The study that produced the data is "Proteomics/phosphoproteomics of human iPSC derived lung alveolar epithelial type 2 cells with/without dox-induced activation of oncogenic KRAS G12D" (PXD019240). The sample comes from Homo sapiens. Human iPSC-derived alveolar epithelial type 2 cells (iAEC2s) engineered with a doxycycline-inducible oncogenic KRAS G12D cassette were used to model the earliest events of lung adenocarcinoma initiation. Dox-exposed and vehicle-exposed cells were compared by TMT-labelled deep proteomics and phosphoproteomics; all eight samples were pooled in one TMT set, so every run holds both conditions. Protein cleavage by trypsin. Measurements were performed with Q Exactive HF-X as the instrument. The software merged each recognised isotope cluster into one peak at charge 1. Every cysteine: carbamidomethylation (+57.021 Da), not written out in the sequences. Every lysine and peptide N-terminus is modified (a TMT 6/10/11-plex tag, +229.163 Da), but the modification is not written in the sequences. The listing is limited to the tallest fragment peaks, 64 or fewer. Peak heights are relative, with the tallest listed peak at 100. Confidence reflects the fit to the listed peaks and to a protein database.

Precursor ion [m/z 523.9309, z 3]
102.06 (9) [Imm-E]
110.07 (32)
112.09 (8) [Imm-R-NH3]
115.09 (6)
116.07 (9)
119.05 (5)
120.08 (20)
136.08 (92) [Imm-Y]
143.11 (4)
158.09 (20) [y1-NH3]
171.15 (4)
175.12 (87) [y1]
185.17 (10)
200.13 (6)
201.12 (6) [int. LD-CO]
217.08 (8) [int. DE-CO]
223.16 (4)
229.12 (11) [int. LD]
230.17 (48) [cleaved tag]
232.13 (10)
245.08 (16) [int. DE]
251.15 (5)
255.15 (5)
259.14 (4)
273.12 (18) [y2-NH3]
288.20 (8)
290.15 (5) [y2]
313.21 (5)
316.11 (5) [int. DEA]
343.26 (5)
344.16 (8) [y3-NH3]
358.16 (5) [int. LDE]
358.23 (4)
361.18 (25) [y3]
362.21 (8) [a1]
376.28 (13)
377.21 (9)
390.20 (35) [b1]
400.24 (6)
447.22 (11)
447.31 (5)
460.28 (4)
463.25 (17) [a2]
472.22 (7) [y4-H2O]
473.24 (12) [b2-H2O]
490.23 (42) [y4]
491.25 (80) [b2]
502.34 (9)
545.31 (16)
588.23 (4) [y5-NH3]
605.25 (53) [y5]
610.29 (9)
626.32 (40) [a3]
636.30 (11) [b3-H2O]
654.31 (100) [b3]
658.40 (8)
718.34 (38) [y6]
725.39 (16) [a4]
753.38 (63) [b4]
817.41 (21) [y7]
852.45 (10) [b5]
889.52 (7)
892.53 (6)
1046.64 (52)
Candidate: CTYVVLDEADR
ID confidence: 0.99
Mods: only the fixed ones; Molecular formula: C64[13C]4H109N16[15N]O23S; Theoretical neutral mass: 1568.7707 Da; Mass error: +0.1 ppm; Explained intensity: 75%; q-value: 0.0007; Source protein: Probable ATP-dependent RNA helicase DDX23 (DDX23, Q9BUQ8); Organism: Homo sapiens